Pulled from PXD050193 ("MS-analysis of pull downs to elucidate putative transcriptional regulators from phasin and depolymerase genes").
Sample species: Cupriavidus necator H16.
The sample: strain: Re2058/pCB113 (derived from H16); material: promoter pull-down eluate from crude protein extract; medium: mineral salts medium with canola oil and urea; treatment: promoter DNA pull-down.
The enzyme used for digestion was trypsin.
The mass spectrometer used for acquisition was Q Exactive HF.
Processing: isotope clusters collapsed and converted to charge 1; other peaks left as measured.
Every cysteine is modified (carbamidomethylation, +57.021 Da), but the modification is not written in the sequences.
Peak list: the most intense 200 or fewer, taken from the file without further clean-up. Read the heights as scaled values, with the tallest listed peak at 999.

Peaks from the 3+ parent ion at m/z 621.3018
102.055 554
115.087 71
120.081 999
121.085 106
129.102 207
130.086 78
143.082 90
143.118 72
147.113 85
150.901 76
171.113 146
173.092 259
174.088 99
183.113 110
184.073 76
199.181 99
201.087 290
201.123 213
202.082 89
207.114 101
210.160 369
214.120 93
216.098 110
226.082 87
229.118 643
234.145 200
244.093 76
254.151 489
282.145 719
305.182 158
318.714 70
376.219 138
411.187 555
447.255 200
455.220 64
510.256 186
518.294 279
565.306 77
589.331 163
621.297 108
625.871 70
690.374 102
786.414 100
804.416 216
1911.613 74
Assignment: [Gln->pyro-Glu]-QAVEVAENSFNTAAAAASK
Certainty: very strong
Other candidates: none in contention
Modifications: cyclisation to pyroglutamate on the N-terminus; Share of listed intensity explained: 87%; Bond coverage: 12 of 18; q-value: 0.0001; Protein match: Phasin (phaP2, Q7WXD2); Protein positions: 155-173
Identified fragments: y1 = 147.11, y2 = 234.15, y3 = 305.18, y4 = 376.22, y5 = 447.26, y6 = 518.29, y7 = 589.33, y8 = 690.37, y9 = 804.42, b3 = 282.15, b4 = 411.19, b5 = 510.26, y1-H2O = 129.10, y1-NH3 = 130.09, y9-H2O = 786.41, a3 = 254.15, internal AA-CO = 115.09, internal AA = 143.08, internal AV-CO = 143.12, internal AV = 171.11, internal TA = 173.09, internal NS-CO = 174.09, internal NS-H2O = 184.07, internal AE = 201.09, internal VE-CO = 201.12, internal NS = 202.08, internal AAA = 214.12, internal NT = 216.10, internal EN-H2O = 226.08, internal VE = 229.12, internal EN = 244.09, imm E = 102.06, imm F = 120.08, imm F 13C = 121.09